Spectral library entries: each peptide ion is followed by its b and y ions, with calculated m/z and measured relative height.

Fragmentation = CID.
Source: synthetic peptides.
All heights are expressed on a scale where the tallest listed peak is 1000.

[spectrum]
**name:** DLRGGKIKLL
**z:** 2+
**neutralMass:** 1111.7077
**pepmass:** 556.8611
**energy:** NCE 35
# Product m/z, Abundance, ion
229.118, 30, b2+
245.186, 50, y2+
370.724, 50, b7++
373.281, 80, y3+
385.219, 40, b3+
434.772, 630, b8++
442.806, 100, y8++
486.365, 30, y4+
491.314, 540, b9++
499.262, 1000, b5+
627.357, 110, b6+
728.503, 30, y7+
740.441, 220, b7+
868.536, 110, b8+
884.604, 10, y8+

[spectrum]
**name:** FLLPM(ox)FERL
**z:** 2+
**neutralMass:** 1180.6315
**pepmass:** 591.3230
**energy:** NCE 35
# Product m/z, Abundance, ion
261.160, 410, b2+
288.203, 20, y2+
374.244, 180, b3+
404.705, 420, y6++
417.246, 10, y3+
461.247, 460, y7++
525.776, 70, b8++
564.314, 30, y4+
711.349, 20, y5+
808.402, 1000, y6+
894.443, 10, b7+
921.486, 200, y7+

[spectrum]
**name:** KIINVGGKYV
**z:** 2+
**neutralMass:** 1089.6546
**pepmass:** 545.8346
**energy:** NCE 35
# Product m/z, Abundance, ion
242.186, 70, b2+
281.150, 420, y2+
311.682, 30, y6++
313.205, 10, b6++
341.716, 10, b7++
355.270, 140, b3+
409.245, 50, y3+
425.245, 20, y8++
466.266, 60, y4+
469.313, 160, b4+
481.787, 20, y9++
487.295, 890, b9++
523.287, 610, y5+
568.382, 300, b5+
622.356, 160, y6+
625.403, 70, b6+
682.425, 150, b7+
736.399, 360, y7+
810.520, 1000, b8+
849.483, 560, y8+
962.567, 310, y9+
973.583, 40, b9+